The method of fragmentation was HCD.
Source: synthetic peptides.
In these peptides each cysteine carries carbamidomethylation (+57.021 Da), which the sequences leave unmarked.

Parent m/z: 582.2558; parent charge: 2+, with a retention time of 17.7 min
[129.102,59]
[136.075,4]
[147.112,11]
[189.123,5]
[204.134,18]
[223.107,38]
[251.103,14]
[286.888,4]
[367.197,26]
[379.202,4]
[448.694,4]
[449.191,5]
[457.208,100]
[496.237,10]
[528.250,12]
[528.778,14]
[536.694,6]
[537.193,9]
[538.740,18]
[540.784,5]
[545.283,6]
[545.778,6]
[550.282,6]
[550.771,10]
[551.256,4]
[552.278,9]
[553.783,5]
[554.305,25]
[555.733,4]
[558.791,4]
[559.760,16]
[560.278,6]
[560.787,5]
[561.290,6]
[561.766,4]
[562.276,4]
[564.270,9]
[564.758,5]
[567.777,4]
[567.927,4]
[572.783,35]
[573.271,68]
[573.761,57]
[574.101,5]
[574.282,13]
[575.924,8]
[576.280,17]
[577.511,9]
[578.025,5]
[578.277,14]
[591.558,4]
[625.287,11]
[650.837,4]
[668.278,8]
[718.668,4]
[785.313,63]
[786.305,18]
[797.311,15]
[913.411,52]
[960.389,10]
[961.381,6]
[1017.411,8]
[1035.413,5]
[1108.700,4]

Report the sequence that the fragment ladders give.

With m/z 582.2558 and charge 2+, the precursor has a neutral mass of 1162.497 Da.

The y-ion series, read from the C-terminus, with a start of 19.018 (water plus a proton):
y1 147.112: +128.094 = K
y2 204.134: +57.022 = G
y3 367.197: +163.063 = Y
y4 496.237: +129.040 = E
y5 625.287: +129.050 = E
y6 785.313: +160.026 = C(+57.02)
y7 913.411: +128.098 = K
Delta mass, final y ion to intact peptide (MH+): 250.09 = a gap consistent with S + Y

b ladder, read from the N-terminal end, beginning with a proton (1.007):
b2 251.103: +250.096 = a gap consistent with S + Y
b3 379.202: +128.099 = K
b5 668.278: +289.076 = a gap consistent with C(+57.02) + E
b6 797.311: +129.033 = E
b7 960.389: +163.078 = Y
b8 1017.411: +57.022 = G
Last b -> MH+ - H2O (whole peptide): 128.08 = K

Combined: <250.096>KCEEYGK. These steps give only the mass of each gap.

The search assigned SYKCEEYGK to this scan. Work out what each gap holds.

The gap of 250.096 is SY, calculated 250.095.
Peptide mass: 1162.496 Da (calculated).

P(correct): 0.99
Fragment assignments: 457.208 [y7²⁺], 785.313 [y6], 129.102 [y1-H2O], 913.411 [y7], 223.107 [a2], 367.197 [y3], 538.740 [y8²⁺], 204.134 [y2], 797.311 [b6], 251.103 [b2], 147.112 [y1], 625.287 [y5], 496.237 [y4], 960.389 [b7], 668.278 [b5], 1017.411 [b8], 136.075 [imm Y], 448.694 [y7-NH3²⁺], 379.202 [b3]